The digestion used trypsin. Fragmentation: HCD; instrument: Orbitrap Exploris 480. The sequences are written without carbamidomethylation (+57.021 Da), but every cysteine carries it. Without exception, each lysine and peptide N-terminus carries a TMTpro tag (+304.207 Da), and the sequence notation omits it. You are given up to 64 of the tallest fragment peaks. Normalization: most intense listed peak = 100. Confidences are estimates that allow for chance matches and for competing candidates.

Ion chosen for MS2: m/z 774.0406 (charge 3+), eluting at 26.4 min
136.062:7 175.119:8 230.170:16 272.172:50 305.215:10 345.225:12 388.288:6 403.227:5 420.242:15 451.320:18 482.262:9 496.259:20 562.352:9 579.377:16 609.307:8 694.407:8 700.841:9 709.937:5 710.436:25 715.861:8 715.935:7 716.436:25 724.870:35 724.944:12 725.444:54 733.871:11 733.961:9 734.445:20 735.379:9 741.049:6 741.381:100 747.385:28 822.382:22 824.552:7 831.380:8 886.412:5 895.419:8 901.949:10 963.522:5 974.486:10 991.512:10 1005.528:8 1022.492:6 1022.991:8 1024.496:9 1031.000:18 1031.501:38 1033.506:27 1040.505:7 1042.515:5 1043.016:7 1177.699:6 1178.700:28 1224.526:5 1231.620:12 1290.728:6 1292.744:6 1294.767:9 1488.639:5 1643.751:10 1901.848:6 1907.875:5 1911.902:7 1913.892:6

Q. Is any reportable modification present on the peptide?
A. Yes, this peptide has phosphorylation on S11.

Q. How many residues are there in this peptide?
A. Residue count: 15.

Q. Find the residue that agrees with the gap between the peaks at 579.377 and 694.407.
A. The distance between the peaks is 115.030, which fits the residue mass of aspartate (D), 115.027.

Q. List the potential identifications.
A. DTQRGEPEGGS[+79.9663]QDQK
Reliability: very strong, 99%
Could also be: none found

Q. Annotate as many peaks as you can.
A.
- 451.32: y1
- 579.38: y2
- 694.41: y3
- 420.24: b1
- 403.23: b4^2+
- 991.51: b6
- 496.26: b6^2+
- 609.31: b8^2+
- 562.35: y2-NH3
- 1005.53: y7-H3PO4
- 1231.62: y9-H3PO4
- 901.95: y14-H3PO4^2+
- 974.49: b6-NH3
- 700.84: b11-H3PO4^2+
- 1643.75: b13-H3PO4
- 822.38: b13-H3PO4^2+
- 886.41: b14-H3PO4^2+
- 963.52: a6
- 741.38: prec-H3PO4^3+
- 305.22: intact tag

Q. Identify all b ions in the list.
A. b1, b4, b6 and b8.

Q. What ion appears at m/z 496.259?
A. The peak at m/z 496.259 comes from b6^2+, that is, the first 6 residues (DTQRGE), charge 2+.

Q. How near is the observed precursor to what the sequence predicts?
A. We calculate m/z 774.0403, so the error is +0.4 ppm.